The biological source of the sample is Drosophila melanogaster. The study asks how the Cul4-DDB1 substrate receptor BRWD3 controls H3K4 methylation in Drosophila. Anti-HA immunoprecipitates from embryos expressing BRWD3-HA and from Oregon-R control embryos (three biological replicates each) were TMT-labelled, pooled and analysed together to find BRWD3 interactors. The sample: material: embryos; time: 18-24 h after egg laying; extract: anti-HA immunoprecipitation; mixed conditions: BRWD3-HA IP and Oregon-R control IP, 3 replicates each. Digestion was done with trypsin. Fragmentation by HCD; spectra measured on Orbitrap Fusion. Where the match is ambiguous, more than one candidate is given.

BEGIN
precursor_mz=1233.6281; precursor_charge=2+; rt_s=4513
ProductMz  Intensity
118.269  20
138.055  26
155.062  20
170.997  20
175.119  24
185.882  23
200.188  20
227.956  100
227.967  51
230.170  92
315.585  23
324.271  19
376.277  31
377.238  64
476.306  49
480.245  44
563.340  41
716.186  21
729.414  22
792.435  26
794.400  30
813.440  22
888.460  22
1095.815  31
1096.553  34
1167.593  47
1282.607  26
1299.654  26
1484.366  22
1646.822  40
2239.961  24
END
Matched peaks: 376.277 [y1] | 1096.553 [y7] | 1167.593 [y8] | 1282.607 [y9] | 1646.822 [y13] | 377.238 [b1] | 476.306 [b2] | 563.340 [b3] | 1299.654 [b10] | 480.245 [PPAVD internal] | 230.170 [cleaved tag]
Peptide: (+229.16)-FVSPC(+57.02)PPAVDAPMDDYVK(+229.16) (0.90)
PTMs: a TMT 6/10/11-plex tag on the N-terminus, carbamidomethylation on C5 and a TMT 6/10/11-plex tag on K18
Formula: C106[13C]8H174N22[15N]2O32S2
Precursor error: +1.6 ppm
Explained intensity: 47%
Bonds covered: 8 of 17
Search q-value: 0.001
Protein match: Eukaryotic translation initiation factor 3 subunit L (eIF3l, Q9VTU4)
Residues: 392-409
Residues whose order the peaks leave open: P4-C5, P6-V9, P12-V17